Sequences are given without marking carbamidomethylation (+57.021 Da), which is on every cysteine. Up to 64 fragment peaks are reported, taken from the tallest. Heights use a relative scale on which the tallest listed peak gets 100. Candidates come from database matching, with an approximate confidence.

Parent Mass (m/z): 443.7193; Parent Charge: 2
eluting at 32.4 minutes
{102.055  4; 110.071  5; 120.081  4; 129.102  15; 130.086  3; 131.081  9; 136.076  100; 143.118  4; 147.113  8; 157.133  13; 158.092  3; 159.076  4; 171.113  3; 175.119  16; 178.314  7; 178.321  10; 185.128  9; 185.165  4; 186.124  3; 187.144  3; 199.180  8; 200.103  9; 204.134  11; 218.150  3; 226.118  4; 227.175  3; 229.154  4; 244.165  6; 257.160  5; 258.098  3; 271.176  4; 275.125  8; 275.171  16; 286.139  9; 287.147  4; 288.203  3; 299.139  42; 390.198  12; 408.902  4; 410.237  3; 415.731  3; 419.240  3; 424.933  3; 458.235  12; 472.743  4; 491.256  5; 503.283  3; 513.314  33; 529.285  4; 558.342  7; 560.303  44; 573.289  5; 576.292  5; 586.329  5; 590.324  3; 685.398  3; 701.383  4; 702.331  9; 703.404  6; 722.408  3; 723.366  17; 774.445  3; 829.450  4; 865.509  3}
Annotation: y1 = 147.113 | y2 = 204.134 | y3 = 275.171 | y4 = 390.198 | y5 = 503.283 | y6 = 560.303 | y7 = 723.366 | y1-H2O = 129.102 | y1-NH3 = 130.086 | y2-H2O = 186.124 | y3-H2O = 257.160 | a2 = 299.139 | internal GI-CO = 143.118 | internal GI = 171.113 | internal GID = 286.139 | Imm-Y = 136.076
Top candidate: YYGIDAGK, probability 99%
Formula: C41H59N9O13
Precursor error: +0.9 ppm
Bonds covered: 7 of 7
Precursor neutral mass: 885.424 Da
Order not fixed by the main ion series: none

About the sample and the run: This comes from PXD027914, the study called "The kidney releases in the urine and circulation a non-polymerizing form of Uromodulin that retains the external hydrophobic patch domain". The sample: organism: Homo sapiens; method: Orbitrap Fusion Lumos, trypsin digest, EThcD. The protease used was trypsin. The peptide ions were fragmented by HCD.